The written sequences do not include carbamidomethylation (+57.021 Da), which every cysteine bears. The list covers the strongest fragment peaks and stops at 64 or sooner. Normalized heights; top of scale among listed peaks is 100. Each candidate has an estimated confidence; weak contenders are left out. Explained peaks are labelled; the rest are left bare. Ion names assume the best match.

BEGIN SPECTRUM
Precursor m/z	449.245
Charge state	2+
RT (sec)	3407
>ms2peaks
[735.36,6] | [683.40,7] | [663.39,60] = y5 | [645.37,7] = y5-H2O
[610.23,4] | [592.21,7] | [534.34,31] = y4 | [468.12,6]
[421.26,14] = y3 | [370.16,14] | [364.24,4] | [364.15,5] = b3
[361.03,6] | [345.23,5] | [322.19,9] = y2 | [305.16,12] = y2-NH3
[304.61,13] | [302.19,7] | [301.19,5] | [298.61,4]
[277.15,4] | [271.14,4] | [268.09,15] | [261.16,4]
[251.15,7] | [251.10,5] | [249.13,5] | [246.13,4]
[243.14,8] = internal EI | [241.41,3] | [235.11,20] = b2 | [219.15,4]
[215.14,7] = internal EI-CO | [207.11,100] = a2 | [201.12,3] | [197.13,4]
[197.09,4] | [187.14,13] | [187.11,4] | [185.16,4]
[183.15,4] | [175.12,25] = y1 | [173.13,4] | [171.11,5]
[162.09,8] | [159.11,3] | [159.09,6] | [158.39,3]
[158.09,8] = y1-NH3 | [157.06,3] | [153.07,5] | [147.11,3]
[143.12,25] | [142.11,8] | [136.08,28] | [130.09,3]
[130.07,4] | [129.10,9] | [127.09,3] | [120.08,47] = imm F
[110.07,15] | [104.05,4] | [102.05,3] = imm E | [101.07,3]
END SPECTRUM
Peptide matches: {"SFEIVFR": 0.99}
Molecular formula: C43H64N10O11
Explained intensity: 53%
Protein: Basement membrane-specific heparan sulfate proteoglycan core protein (HSPG2, A0A6J2DYN7)
Residues whose order the peaks leave open: S1-F2

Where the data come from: Source species: Zalophus californianus. Conditions of this sample: material: plasma, undepleted. The protein sample was treated with trypsin for digestion. Instrument: Orbitrap Fusion Lumos.